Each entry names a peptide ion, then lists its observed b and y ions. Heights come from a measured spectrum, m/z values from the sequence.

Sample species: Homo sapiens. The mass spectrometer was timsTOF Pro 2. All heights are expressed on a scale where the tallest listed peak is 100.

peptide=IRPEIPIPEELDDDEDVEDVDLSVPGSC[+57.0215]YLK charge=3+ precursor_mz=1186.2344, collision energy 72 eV
260.197 = 5 (y(2))
270.192 = 14 (b(2))
423.260 = 22 (y(3))
458.784 = 9 (b(8)(2+))
496.288 = 28 (b(4))
523.306 = 12 (b(9)(2+))
583.291 = 11 (y(4))
587.827 = 8 (b(10)(2+))
609.372 = 44 (b(5))
670.323 = 24 (y(5))
706.425 = 11 (b(6))
727.344 = 13 (y(6))
791.377 = 8 (y(14)(2+))
816.909 = 9 (b(14)(2+))
819.509 = 58 (b(7))
824.397 = 100 (y(7))
840.911 = 13 (y(15)(2+))
881.431 = 15 (b(15)(2+))
916.561 = 2 (b(8))
923.466 = 15 (y(8))
938.944 = 10 (b(16)(2+))
988.478 = 8 (b(17)(2+))
1010.498 = 14 (y(9))
1045.604 = 8 (b(9))
1053.000 = 14 (b(18)(2+))
1110.513 = 8 (b(19)(2+))
1123.582 = 12 (y(10))
1160.047 = 12 (b(20)(2+))
1174.647 = 2 (b(10))
1217.561 = 14 (b(21)(2+))
1238.609 = 12 (y(11))
1274.103 = 10 (b(22)(2+))
1287.731 = 6 (b(11))
1317.619 = 6 (b(23)(2+))
1337.677 = 6 (y(12))
1367.153 = 8 (b(24)(2+))
1369.597 = 14 (y(24)(2+))
1402.758 = 3 (b(12))
1452.704 = 10 (y(13))
1474.666 = 6 (y(26)(2+))
1517.785 = 15 (b(13))
1567.722 = 6 (b(28)(2+))
1581.746 = 5 (y(14))
1649.253 = 8 (b(29)(2+))
1680.815 = 10 (y(15))
1705.795 = 4 (b(30)(2+))
1761.854 = 2 (b(15))
1795.842 = 11 (y(16))
1876.881 = 6 (b(16))
1924.884 = 5 (y(17))
1975.949 = 5 (b(17))

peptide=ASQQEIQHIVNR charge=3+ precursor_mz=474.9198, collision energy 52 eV
159.076 = 85 (b(2))
175.119 = 48 (y(1))
289.162 = 76 (y(2))
319.690 = 73 (y(5)(2+))
388.230 = 69 (y(3))
501.314 = 74 (y(4))
638.373 = 100 (y(5))
766.432 = 47 (y(6))
879.516 = 27 (y(7))
922.438 = 20 (b(8))
1008.559 = 33 (y(8))
1136.617 = 55 (y(9))

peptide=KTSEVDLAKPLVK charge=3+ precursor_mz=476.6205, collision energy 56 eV
230.150 = 39 (b(2))
246.181 = 100 (y(2))
273.150 = 43 (b(5)(2+))
317.182 = 14 (b(3))
328.229 = 26 (y(6)(2+))
359.265 = 30 (y(3))
387.206 = 26 (b(7)(2+))
446.225 = 93 (b(4))
456.318 = 70 (y(4))
545.293 = 38 (b(5))
556.340 = 22 (y(10)(2+))
584.413 = 72 (y(5))
599.856 = 45 (y(11)(2+))
655.450 = 11 (y(6))
660.320 = 83 (b(6))
768.534 = 21 (y(7))
773.404 = 15 (b(7))
844.441 = 51 (b(8))
883.561 = 41 (y(8))
982.630 = 16 (y(9))

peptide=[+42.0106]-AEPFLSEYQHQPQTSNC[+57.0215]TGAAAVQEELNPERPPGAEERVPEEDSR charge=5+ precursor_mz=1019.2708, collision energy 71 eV
243.098 = 50 (b(2))
262.151 = 100 (y(2))
340.150 = 48 (b(3))
366.662 = 44 (y(6)(2+))
377.178 = 36 (y(3))
487.219 = 41 (b(4))
494.246 = 28 (y(8)(2+))
506.221 = 39 (y(4))
558.768 = 34 (y(9)(2+))
600.303 = 23 (b(5))
635.263 = 12 (y(5))
686.812 = 20 (b(11)(2+))
687.318 = 21 (y(12)(2+))
687.335 = 18 (b(6))
732.316 = 36 (y(6))
735.845 = 59 (y(13)(2+))
784.371 = 39 (y(14)(2+))
816.377 = 28 (b(7))
831.384 = 27 (y(7))
849.892 = 34 (b(14)(2+))
862.422 = 21 (y(15)(2+))
979.441 = 14 (b(8))
987.485 = 37 (y(8))
1030.444 = 11 (b(17)(2+))
1032.491 = 26 (y(18)(2+))
1089.033 = 32 (y(19)(2+))
1153.554 = 23 (y(20)(2+))
1218.075 = 12 (y(21)(2+))
1244.558 = 24 (b(10))
1245.571 = 28 (y(10))
1372.617 = 21 (b(11))
1373.629 = 20 (y(12))
1438.194 = 21 (y(26)(2+))
1470.682 = 15 (y(13))
1567.735 = 21 (y(14))
1597.728 = 11 (b(13))
1785.808 = 25 (b(15))
1899.851 = 9 (b(16))
1993.420 = 23 (y(36)(2+))

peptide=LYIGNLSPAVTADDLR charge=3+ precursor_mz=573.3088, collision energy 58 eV
277.155 = 100 (b(2))
518.257 = 45 (y(4))
589.294 = 18 (y(5))
690.342 = 34 (y(6))
957.500 = 29 (y(9))
1044.532 = 27 (y(10))

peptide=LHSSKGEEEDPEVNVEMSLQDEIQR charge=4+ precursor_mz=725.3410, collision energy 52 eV
251.150 = 66 (b(2))
303.178 = 54 (y(2))
338.182 = 57 (b(3))
416.262 = 46 (y(3))
545.304 = 7 (y(4))
553.309 = 54 (b(5))
660.331 = 93 (y(5))
669.794 = 42 (b(12)(2+))
719.328 = 44 (b(13)(2+))
776.350 = 70 (b(14)(2+))
788.390 = 61 (y(6))
825.884 = 42 (b(15)(2+))
868.416 = 100 (b(8))
890.405 = 40 (b(16)(2+))
901.474 = 37 (y(7))
988.506 = 46 (y(8))
997.458 = 26 (b(9))
1112.485 = 10 (b(10))
1119.546 = 7 (y(9))
1173.524 = 18 (y(20)(2+))
1248.589 = 58 (y(10))

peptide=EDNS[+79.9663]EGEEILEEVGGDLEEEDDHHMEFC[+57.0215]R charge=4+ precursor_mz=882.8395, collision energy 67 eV
335.150 = 21 (y(2))
440.184 = 40 (y(6)(2+))
482.218 = 40 (y(3))
508.713 = 19 (y(7)(2+))
526.118 = 13 (b(4))
566.227 = 22 (y(8)(2+))
611.261 = 24 (y(4))
655.161 = 22 (b(5))
688.261 = 21 (y(10)(2+))
712.182 = 15 (b(6))
742.301 = 90 (y(5))
752.783 = 19 (y(11)(2+))
817.304 = 48 (y(12)(2+))
841.225 = 23 (b(7))
873.846 = 18 (y(13)(2+))
879.360 = 35 (y(6))
931.359 = 36 (y(14)(2+))
959.870 = 40 (y(15)(2+))
970.267 = 12 (b(8))
988.381 = 100 (y(16)(2+))
1016.419 = 17 (y(7))
1037.915 = 16 (y(17)(2+))
1083.351 = 14 (b(9))
1102.436 = 7 (y(18)(2+))
1131.446 = 16 (y(8))
1166.958 = 20 (y(19)(2+))
1196.435 = 6 (b(10))
1223.500 = 20 (y(20)(2+))
1246.473 = 6 (y(9))
1325.478 = 14 (b(11))
1325.495 = 7 (b(23)(2+))
1375.515 = 18 (y(10))
1437.595 = 13 (y(24)(2+))
1454.521 = 13 (b(12))
1504.558 = 3 (y(11))
1633.601 = 9 (y(12))
1746.685 = 8 (y(13))
1861.712 = 13 (y(14))

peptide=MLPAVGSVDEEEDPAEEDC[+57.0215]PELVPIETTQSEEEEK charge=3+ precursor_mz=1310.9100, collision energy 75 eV
245.132 = 15 (b(2))
276.155 = 59 (y(2))
405.198 = 47 (y(3))
413.222 = 46 (b(4))
490.214 = 52 (y(8)(2+))
512.290 = 58 (b(5))
534.241 = 48 (y(4))
569.312 = 32 (b(6))
656.344 = 42 (b(7))
663.283 = 27 (y(5))
710.328 = 93 (y(12)(2+))
750.315 = 44 (y(6))
755.412 = 60 (b(8))
759.862 = 60 (y(13)(2+))
870.439 = 67 (b(9))
878.374 = 34 (y(7))
929.452 = 52 (y(16)(2+))
979.421 = 45 (y(8))
999.482 = 21 (b(10))
1009.467 = 64 (y(17)(2+))
1080.469 = 6 (y(9))
1128.524 = 29 (b(11))
1209.512 = 48 (y(10))
1257.567 = 37 (b(12))
1280.068 = 45 (y(22)(2+))
1322.596 = 14 (y(11))
1337.582 = 81 (y(23)(2+))
1372.594 = 27 (b(13))
1419.649 = 100 (y(12))
1518.717 = 18 (y(13))
1540.684 = 29 (b(15))
1669.726 = 26 (b(16))
1759.754 = 26 (y(31)(2+))
1760.844 = 14 (y(15))
1795.273 = 29 (y(32)(2+))
1798.769 = 22 (b(17))
1843.799 = 37 (y(33)(2+))
1857.896 = 9 (y(16))
1913.796 = 7 (b(18))

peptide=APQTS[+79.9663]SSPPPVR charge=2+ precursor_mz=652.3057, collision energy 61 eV
169.097 = 24 (b(2))
175.119 = 9 (y(1))
297.156 = 11 (b(3))
371.240 = 17 (y(3))
398.203 = 11 (b(4))
468.293 = 40 (y(4))
565.346 = 100 (y(5))
652.378 = 12 (y(6))
739.410 = 5 (y(7))
906.408 = 10 (y(8))
1007.456 = 9 (y(9))
1030.424 = 4 (b(10))
1135.514 = 11 (y(10))

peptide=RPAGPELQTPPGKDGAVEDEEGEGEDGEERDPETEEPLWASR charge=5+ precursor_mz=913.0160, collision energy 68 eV
254.161 = 39 (b(2))
260.137 = 35 (y(4)(2+))
262.151 = 13 (y(2))
304.661 = 51 (b(6)(2+))
316.679 = 58 (y(5)(2+))
325.198 = 13 (b(3))
333.188 = 40 (y(3))
365.206 = 47 (y(6)(2+))
382.220 = 35 (b(4))
425.233 = 39 (b(8)(2+))
475.756 = 56 (b(9)(2+))
479.272 = 37 (b(5))
519.267 = 50 (y(4))
524.283 = 24 (b(10)(2+))
544.772 = 35 (y(9)(2+))
608.315 = 100 (b(6))
632.352 = 36 (y(5))
665.367 = 23 (b(13)(2+))
715.333 = 27 (y(12)(2+))
721.399 = 53 (b(7))
722.881 = 40 (b(14)(2+))
729.404 = 89 (y(6))
751.392 = 34 (b(15)(2+))
836.444 = 44 (b(17)(2+))
849.458 = 16 (b(8))
857.905 = 30 (y(14)(2+))
858.447 = 46 (y(7))
900.966 = 47 (b(18)(2+))
950.505 = 57 (b(9))
950.937 = 39 (y(16)(2+))
958.479 = 39 (b(19)(2+))
987.489 = 37 (y(8))
1008.451 = 51 (y(17)(2+))
1072.972 = 36 (y(18)(2+))
1088.537 = 13 (y(9))
1101.483 = 35 (y(19)(2+))
1116.032 = 13 (b(22)(2+))
1166.004 = 30 (y(20)(2+))
1180.554 = 34 (b(23)(2+))
1194.515 = 39 (y(21)(2+))
1201.632 = 26 (b(12))
1217.580 = 27 (y(10))
1259.036 = 23 (y(22)(2+))
1314.632 = 45 (y(11))
1424.131 = 23 (b(28)(2+))
1585.760 = 21 (y(13))

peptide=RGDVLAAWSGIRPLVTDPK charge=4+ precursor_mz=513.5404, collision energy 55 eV
244.166 = 26 (y(2))
329.157 = 100 (b(3))
342.195 = 14 (b(7)(2+))
428.225 = 21 (b(4))
541.309 = 25 (b(5))
612.346 = 28 (b(6))
683.383 = 30 (b(7))
1038.631 = 4 (y(9))